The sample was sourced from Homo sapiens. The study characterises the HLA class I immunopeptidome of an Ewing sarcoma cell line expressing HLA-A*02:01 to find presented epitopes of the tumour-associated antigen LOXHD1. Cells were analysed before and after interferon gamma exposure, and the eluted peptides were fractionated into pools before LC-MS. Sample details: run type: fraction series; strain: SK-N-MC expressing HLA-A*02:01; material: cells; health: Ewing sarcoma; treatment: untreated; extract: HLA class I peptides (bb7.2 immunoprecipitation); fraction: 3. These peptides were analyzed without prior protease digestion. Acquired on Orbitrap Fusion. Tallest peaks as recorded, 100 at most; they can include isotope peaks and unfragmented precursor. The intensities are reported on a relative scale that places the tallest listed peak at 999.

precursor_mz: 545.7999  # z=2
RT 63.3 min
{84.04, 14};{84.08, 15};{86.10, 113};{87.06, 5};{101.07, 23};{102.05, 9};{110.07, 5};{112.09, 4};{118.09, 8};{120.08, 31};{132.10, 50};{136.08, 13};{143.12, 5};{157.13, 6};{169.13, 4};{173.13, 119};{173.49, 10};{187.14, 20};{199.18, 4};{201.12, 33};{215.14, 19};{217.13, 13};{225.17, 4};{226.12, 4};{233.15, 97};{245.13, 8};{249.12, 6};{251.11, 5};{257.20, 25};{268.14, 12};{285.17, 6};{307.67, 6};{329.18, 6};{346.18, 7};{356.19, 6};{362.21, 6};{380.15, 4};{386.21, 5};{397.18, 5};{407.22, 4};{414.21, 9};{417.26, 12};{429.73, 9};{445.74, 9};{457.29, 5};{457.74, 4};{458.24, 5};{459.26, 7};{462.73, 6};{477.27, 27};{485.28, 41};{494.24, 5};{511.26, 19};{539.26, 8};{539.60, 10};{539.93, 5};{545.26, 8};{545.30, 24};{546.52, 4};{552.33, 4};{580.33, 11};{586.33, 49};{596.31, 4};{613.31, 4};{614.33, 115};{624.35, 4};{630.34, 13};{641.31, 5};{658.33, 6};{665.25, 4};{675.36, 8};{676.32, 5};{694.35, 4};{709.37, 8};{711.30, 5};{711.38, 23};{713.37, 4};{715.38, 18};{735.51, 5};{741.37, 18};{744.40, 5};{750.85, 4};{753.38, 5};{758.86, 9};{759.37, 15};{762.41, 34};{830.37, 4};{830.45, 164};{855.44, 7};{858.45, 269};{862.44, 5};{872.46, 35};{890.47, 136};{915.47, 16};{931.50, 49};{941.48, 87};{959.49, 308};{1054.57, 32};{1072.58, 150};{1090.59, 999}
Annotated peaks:
immonium E-H2O 84.04
immonium L/I 86.10
immonium Q 101.07
immonium E 102.05
immonium R-NH3 112.09
immonium F 120.08
y1 132.10
a2 173.13
b2 201.12
y2-H2O 215.14
PF-CO internal 217.13
y2 233.15
PF internal 245.13
FT internal 249.12
QR internal 285.17
b5^2 307.67
b3 329.18
PFT internal 346.18
b6^2 356.19
y3-H2O 362.21
QRE internal 414.21
b7^2 429.73
y7^2 445.74
a4 457.29
y4-H2O 459.26
y4 477.27
b4 485.28
QREP internal 511.26
a5 586.33
b5-H2O 596.31
b5 614.33
b6-NH3 694.35
b6 711.38
y6-H2O 744.40
y6 762.41
a7 830.45
b7 858.45
y7-H2O 872.46
y7 890.47
a8 931.50
b8-H2O 941.48
b8 959.49
prec 1090.59
Suggested sequence: SLQREPFTI, confident
Modifications: none | Formula: C49H79N13O15 | Theoretical neutral mass: 1089.5819 Da | Error: +3.1 ppm | Share of listed intensity explained: 83% | Bond coverage: 7 of 8 | Species: Homo sapiens | Order taken from the database: S1-L2